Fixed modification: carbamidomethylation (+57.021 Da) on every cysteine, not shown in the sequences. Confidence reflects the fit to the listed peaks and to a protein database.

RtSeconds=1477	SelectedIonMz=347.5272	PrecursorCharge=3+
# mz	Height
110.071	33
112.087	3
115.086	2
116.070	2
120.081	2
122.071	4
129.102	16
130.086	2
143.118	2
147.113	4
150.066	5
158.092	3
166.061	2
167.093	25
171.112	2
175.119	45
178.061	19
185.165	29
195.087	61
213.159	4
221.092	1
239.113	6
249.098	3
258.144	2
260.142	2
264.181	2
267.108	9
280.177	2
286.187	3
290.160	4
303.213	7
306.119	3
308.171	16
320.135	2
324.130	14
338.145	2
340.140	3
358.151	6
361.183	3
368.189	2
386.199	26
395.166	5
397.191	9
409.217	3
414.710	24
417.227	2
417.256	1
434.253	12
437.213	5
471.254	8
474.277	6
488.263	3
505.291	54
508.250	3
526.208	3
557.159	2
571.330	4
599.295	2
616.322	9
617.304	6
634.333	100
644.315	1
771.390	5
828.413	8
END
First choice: VLGHEAMKR (confidence 99%)
Modified residues: none
Formula: C44H77N15O12S
Error: +0.1 ppm
Backbone bonds with an ion: 8 of 8
Fragment ions: 110.07 immonium H, 112.09 immonium R-NH3, 143.12 internal-LG-CO, 158.09 y1-NH3, 167.09 internal-GH-CO, 171.11 internal-LG, 175.12 y1, 185.17 a2, 195.09 internal-GH, 213.16 b2, 239.11 internal-HE-CO, 249.10 internal-HE-H2O, 260.14 internal-MK, 267.11 internal-HE, 286.19 y2-NH3, 303.21 y2, 306.12 internal-GHE-H2O, 308.17 internal-LGH, 320.14 internal-HEA-H2O, 324.13 internal-GHE, 338.15 internal-HEA, 386.20 y6++, 395.17 internal-GHEA, 414.71 y7++, 417.23 y3-NH3, 434.25 y3, 437.21 internal-LGHE, 471.25 y8++, 488.26 y4-NH3, 505.29 y4, 616.32 y5-H2O, 617.30 y5-NH3, 634.33 y5, 771.39 y6, 828.41 y7

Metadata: Organism: Homo sapiens. Which fragmentation method? HCD.